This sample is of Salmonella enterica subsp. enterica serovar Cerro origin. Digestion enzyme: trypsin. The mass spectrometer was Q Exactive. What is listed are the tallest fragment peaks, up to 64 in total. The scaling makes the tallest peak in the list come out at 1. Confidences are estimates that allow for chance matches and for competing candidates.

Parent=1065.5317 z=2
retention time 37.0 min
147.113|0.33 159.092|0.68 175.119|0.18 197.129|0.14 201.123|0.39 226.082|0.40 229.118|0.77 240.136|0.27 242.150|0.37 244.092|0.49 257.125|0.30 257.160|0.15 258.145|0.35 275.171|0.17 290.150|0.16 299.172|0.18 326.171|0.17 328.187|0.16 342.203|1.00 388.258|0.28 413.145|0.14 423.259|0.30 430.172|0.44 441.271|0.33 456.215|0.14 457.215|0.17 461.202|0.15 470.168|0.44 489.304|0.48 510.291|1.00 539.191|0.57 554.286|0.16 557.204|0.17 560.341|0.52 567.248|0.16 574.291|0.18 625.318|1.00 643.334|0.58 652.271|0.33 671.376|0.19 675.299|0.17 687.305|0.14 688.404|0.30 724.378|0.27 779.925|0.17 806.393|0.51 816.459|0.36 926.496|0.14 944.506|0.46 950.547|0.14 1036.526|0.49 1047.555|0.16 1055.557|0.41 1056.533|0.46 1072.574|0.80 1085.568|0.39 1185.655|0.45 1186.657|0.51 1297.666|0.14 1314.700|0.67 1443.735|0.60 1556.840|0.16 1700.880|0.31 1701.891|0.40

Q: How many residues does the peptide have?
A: Number of residues: 18.

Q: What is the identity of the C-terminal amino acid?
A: Lysine (K)

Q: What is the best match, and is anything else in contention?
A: QDWGSLEEIQQQQATLQK (very high, 99%)

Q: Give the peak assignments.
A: 147.113 (y1); 159.092 (W immonium); 201.123 (internal-SL); 226.082 (b2-18); 242.150 (internal-IQ); 244.092 (b2); 257.125 (internal-QQ); 257.160 (y2-18); 258.145 (y2-17); 275.171 (y2); 388.258 (y3); 413.145 (b3-17); 430.172 (b3); 470.168 (b4-17); 489.304 (y4); 557.204 (b5-17); 560.341 (y5); 671.376 (y6-17); 687.305 (b6); 688.404 (y6); 816.459 (y7); 926.496 (y8-18); 944.506 (y8); 1055.557 (y9-17); 1056.533 (precursor-18^2); 1072.574 (y9); 1185.655 (y10); 1186.657 (y10+i); 1297.666 (y11-17); 1314.700 (y11); 1443.735 (y12); 1556.840 (y13); 1700.880 (y15); 1701.891 (y15+i)

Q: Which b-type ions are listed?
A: b2, b3 and b6.

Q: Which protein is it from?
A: DNA phosphorothioation protein DptC (dptC, E2D677), residues 484 to 501.

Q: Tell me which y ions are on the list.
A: y1, y2, y3, y4, y5, y6, y7, y8, y9, y10, y11, y12, y13 and y15.